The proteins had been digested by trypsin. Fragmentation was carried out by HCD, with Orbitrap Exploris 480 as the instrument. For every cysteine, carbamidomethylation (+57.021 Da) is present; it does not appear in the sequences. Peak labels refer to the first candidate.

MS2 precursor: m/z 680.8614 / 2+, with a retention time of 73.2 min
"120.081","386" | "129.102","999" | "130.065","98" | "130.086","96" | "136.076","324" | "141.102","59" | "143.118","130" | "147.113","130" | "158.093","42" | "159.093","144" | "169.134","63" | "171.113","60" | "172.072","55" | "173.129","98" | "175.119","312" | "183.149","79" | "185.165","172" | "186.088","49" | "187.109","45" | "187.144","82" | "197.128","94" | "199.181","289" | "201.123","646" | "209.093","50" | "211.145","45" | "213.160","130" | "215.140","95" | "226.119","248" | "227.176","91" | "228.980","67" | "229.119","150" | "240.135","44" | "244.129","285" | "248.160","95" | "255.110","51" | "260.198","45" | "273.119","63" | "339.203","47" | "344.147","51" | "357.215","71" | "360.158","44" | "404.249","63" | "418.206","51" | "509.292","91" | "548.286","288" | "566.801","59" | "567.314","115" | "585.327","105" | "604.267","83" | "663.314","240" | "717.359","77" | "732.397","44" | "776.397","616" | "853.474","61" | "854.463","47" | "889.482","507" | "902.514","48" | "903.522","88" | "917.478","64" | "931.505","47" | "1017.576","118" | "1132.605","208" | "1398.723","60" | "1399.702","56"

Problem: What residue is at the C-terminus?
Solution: Arginine (R)

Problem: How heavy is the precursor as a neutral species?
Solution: Using (m/z − 1.00728) × 2, the mass is 1359.708 Da.

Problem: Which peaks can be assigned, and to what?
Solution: 175.119 -> y1 +R | 548.286 -> y4 +MLE | 663.314 -> y5 +D | 776.397 -> y6 +L | 889.482 -> y7 +L | 1017.576 -> y8 +K | 509.292 -> y8^2+ | 1132.605 -> y9 +D | 566.801 -> y9^2+ | 229.119 -> b2 +DI | 344.147 -> b3 +D | 585.327 -> b5 +KL | 158.093 -> y1-NH3 | 567.314 -> b5-H2O | 201.123 -> a2 | 357.215 -> internal IDK | 360.158 -> internal LDM

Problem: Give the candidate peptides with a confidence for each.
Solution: DIDKLLDMLER
Confidence in the match: confident, 99%
Alternative assignments: none

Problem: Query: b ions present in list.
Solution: b2, b3 and b5.

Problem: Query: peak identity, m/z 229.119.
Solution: The peak at m/z 229.119 belongs to b2, i.e. the first 2 residues (DI), charge 1+.